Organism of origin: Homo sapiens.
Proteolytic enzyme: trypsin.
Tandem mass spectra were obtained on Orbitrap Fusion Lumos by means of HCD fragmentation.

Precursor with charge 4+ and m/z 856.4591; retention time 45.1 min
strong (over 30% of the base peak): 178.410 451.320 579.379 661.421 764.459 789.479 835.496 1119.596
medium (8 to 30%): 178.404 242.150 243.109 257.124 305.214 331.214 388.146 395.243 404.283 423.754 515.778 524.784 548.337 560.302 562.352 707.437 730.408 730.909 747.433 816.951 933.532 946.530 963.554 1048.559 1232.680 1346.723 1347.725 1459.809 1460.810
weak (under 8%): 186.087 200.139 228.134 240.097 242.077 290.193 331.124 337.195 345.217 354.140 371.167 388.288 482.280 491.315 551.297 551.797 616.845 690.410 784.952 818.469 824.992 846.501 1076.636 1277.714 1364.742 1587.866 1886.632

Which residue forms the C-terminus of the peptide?
Lysine (K)

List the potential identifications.
[TMTpro]-VSGLQGSDALNIQQNQTSGGSLQAGQQK[TMTpro]
Confidence: 99%

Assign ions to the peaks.
451.32	y1
764.46	y4
579.38	y2
661.42	b4
835.50	y5
1119.60	b9
789.48	b5
1048.56	b8
1347.73	y11-NH3
548.34	b3
1346.72	b11
1232.68	b10
404.28	b1
963.55	y6
257.12	internal QQ
562.35	y2-NH3
1460.81	b12 isotope
707.44	y3
747.43	y4-NH3
946.53	y6-NH3
1459.81	b12
388.15	internal QGSD
933.53	b7
243.11	internal QN
242.15	internal LQ
305.21	intact tag
1364.74	y11
228.13	internal LN
846.50	b6
200.14	internal LN-CO
1277.71	y10
1587.87	b13
818.47	y5-NH3
690.41	y3-NH3
371.17	internal QQN
1076.64	y7
491.32	b2
290.19	y2^2
331.12	internal GSDA
186.09	internal QG
482.28	y6^2